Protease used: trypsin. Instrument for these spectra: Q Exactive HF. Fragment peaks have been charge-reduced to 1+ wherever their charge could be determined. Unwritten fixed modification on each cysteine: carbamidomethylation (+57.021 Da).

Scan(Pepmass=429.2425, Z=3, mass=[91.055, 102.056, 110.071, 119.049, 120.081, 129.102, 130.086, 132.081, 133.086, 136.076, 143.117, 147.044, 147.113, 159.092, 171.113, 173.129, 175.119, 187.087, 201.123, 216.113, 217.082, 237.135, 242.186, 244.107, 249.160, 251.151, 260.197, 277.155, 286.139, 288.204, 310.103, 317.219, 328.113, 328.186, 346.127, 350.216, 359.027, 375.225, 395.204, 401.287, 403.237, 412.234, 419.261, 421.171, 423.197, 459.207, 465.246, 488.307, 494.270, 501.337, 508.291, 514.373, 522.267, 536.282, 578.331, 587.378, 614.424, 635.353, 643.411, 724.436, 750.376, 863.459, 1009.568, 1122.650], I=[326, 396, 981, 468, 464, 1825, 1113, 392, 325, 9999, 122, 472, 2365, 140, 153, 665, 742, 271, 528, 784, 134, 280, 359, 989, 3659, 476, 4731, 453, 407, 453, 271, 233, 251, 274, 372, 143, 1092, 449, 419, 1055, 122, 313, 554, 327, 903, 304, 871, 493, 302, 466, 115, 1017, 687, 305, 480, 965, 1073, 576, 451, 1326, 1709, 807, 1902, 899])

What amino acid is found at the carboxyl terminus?
Lysine (K)

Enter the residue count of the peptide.
11 residues long.

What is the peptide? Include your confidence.
  YLGDLHVLDLK (very high)

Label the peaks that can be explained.
Imm-H = 110.071; y1-18 = 129.102; y1-17 = 130.086; Imm-Y = 136.076; internal-LG-28 = 143.117; y1 = 147.113; internal-LG = 171.113; internal-HV = 237.135; y2-18 = 242.186; a2 = 249.160; internal-LH = 251.151; y2 = 260.197; b2 = 277.155; internal-LGD = 286.139; internal-VLD = 328.186; internal-LHV = 350.216; y3 = 375.225; y7^2 = 419.261; internal-GDLH = 423.197; internal-DLHV = 465.246; y4 = 488.307; y5 = 587.378; y6 = 724.436; y9 = 1009.568; y10 = 1122.650

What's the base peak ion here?
Peak m/z 136.076 -> Imm-Y: the immonium ion of tyrosine.

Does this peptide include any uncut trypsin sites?
The peptide contains none.

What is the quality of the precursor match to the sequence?
Taking 429.2432 as the calculated m/z, the error equals -1.6 ppm.